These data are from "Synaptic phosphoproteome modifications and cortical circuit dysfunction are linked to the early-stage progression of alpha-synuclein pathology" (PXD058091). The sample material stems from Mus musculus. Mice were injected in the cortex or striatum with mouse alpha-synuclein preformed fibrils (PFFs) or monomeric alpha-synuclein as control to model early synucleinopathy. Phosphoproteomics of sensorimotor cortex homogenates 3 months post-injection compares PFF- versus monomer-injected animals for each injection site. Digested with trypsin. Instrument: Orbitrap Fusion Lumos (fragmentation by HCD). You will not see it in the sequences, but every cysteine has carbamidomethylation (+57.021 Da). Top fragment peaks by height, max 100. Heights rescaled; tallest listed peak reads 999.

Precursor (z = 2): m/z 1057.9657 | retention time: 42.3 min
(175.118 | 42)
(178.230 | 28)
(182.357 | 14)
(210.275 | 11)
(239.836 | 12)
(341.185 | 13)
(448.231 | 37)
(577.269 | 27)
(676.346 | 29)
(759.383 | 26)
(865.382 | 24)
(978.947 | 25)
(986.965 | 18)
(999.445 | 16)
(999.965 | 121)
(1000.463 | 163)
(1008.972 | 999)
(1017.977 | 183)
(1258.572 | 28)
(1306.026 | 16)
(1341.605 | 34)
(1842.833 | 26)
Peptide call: STVASMMHRQET(ph)VECLR
Conf.: strong
Next best: none in contention
Modifications: phosphorylation on T12
Theoretical neutral mass: 2113.9108 Da
Share of listed intensity explained: 68%
Bonds covered: 5 of 16
Protein: Calcium/calmodulin-dependent protein kinase type II subunit gamma (Camk2g, Q923T9)
Taxon: Mus musculus
Precursor neutral mass: 2113.917 Da
Peak assignments:
175.118,y1 +R
448.231,y3 +CL
676.346,y5 +VE
577.269,b6
1258.572,b11
759.383,y6-H3PO4
341.185,b4-H2O
1341.605,b12-H3PO4
865.382,b15-H3PO4++
1842.833,b16-H3PO4
1008.972,parent-H3PO4++